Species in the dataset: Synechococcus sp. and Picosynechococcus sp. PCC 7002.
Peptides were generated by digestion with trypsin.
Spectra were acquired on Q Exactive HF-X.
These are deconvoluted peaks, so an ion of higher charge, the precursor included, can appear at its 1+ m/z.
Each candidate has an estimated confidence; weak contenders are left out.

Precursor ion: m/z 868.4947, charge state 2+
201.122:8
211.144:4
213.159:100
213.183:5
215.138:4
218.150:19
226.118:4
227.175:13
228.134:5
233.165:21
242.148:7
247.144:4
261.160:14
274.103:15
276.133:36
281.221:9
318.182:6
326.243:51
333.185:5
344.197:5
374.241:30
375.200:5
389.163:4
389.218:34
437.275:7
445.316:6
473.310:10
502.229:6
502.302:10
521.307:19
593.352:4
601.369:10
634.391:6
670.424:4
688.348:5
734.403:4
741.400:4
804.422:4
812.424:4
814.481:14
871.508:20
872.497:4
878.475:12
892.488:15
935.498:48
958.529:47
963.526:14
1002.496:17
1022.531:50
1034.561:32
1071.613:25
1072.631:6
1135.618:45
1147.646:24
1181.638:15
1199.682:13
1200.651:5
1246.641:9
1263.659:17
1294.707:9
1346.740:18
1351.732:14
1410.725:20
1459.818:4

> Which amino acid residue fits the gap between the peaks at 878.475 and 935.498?
Gap 57.023: glycine (G), residue mass 57.021.

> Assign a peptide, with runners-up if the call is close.
VLLFQLSGPM[+15.9949]IFGVAK [0.99]

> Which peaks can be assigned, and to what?
213.159 b2, 326.243 b3, 1022.531 y10, 935.498 y9, 958.529 y10-CH4SO, 1135.618 y11, 276.133 internal FQ, 389.218 internal LFQ, 374.241 y4, 1071.613 y11-CH4SO, 233.165 internal LF-CO, 1410.725 y13, 521.307 y5, 218.150 y2, 1346.740 y13-CH4SO, 1263.659 y12, 261.160 internal LF, 814.481 y8-CH4SO, 1199.682 y12-CH4SO, 227.175 internal LL, 878.475 y8, 502.302 internal LLFQ, 473.310 b4, 601.369 b5, 1246.641 y12-NH3, 201.122 y2-NH3, 242.148 internal QL, 634.391 y6, 445.316 a4, 318.182 internal IFG, 375.200 internal FGVA, 228.134 internal GVA, 1459.818 y14-CH4SO

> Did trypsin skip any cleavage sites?
None present.